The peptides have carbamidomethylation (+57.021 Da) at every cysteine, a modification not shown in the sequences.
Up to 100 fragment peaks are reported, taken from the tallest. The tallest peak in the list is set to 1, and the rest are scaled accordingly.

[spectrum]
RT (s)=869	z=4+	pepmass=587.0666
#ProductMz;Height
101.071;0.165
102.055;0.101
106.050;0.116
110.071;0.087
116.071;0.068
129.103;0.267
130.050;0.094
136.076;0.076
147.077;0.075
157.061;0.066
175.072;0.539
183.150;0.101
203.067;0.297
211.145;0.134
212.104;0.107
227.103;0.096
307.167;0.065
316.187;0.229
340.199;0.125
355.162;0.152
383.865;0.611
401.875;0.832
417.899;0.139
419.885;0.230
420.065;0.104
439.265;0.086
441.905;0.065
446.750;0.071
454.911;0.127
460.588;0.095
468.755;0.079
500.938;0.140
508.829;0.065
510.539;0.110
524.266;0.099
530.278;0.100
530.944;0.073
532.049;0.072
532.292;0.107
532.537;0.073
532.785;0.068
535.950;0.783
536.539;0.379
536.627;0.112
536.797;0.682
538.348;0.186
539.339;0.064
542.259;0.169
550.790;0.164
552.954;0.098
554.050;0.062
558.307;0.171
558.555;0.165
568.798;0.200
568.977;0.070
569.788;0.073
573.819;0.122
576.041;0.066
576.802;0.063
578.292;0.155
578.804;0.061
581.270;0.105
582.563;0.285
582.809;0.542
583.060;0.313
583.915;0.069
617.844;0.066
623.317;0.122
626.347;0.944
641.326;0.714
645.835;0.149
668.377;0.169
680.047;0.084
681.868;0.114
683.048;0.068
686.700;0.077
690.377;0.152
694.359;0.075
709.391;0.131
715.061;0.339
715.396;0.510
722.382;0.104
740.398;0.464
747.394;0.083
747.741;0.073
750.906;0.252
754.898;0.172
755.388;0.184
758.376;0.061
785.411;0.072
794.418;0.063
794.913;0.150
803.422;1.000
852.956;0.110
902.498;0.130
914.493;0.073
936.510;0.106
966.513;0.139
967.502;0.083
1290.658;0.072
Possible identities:
#1 DSPNKVVPEQPSRKDHSKPIS	secure
Formula: C100H165N31O34
Mass error: +10.1 ppm
Matched intensity: 56%
Backbone bonds with an ion: 11 of 20
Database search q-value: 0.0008
Organism: Homo sapiens
Residues whose order the peaks leave open: P3-K5, P11-D15, H16-K18, P19-I20
Explained peaks: imm(Q) at 101.071, imm(E) at 102.055, y1 at 106.050, imm(H) at 110.071, a2 at 175.072, internal-PI-CO at 183.150, b2 at 203.067, internal-PI at 211.145, internal-PN at 212.104, internal-PE at 227.103, y3 at 316.187, internal-PNK at 340.199, internal-PEQ at 355.162, y11^3 at 417.899, internal-PNKV at 439.265, y12^3 at 460.588, y14^3 at 535.950, b5 at 542.259, y20^4 at 558.307, y20^4 M+1 at 558.555, y15^3 at 568.977, p-H2O^4 at 582.563, p-NH3^4 at 582.809, p-NH3^4 M+1 at 583.060, b6-H2O at 623.317, y11^2 at 626.347, b6 at 641.326, y6 at 668.377, y12-NH3^2 at 681.868, y12^2 at 690.377, y19^3 at 715.061, y19^3 M+1 at 715.396, b7-H2O at 722.382, b7 at 740.398, b20^3 at 747.394, y13^2 at 754.898, y14-H2O^2 at 794.418, y14-NH3^2 at 794.913, y14^2 at 803.422, y15^2 at 852.956, y16^2 at 902.498

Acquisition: The biological material was derived from Homo sapiens. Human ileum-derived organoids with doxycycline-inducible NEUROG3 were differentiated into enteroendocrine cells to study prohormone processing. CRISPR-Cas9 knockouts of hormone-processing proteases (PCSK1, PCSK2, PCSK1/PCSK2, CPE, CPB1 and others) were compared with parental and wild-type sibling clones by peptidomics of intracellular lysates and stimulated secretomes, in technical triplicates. The sample: genotype: wild type. Measurement was carried out with no protease digestion. The mass spectrometer was Orbitrap Exploris 480.